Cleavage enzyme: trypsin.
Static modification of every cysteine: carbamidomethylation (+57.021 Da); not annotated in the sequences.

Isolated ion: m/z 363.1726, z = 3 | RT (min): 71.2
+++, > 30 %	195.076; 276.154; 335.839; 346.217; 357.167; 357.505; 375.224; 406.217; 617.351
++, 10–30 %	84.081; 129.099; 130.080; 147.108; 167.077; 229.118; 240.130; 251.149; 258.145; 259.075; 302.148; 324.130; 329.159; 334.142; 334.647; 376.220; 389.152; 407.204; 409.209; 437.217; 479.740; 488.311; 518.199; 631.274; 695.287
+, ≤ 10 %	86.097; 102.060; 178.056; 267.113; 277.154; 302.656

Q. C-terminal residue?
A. Lysine [K].

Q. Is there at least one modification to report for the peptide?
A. Yes, namely oxidation on M2.

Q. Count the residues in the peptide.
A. Its length is 9 residues.

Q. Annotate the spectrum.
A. immonium K-17 at 84.081; immonium L/I at 86.097; y(1)-18 at 129.099; y(1) at 147.108; VE internal at 229.118; y(2)-18 at 258.145; b(2)-18 at 259.075; HE internal at 267.113; y(2) at 276.154; y(2) iso1 at 277.154; GHE internal at 324.130; precursor-18^3 at 357.167; precursor-17^3 at 357.505; y(3) at 375.224; y(7)^2 at 406.217; GHEI internal at 437.217; y(8)^2 at 479.740; y(4) at 488.311; y(5) at 617.351; b(6)-18 at 695.287

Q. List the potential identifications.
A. EM(+15.99)GHEIVEK - high

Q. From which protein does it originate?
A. Glutamyl-tRNA(Gln) amidotransferase subunit A (gatA, P56114, Helicobacter pylori), residues 261 to 269.

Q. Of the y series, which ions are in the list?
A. y1, y2, y3, y4, y5, y7 and y8.

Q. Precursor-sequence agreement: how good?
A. We calculate m/z 363.1745, so the error is -5.1 ppm.

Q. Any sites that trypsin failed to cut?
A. Count: 0.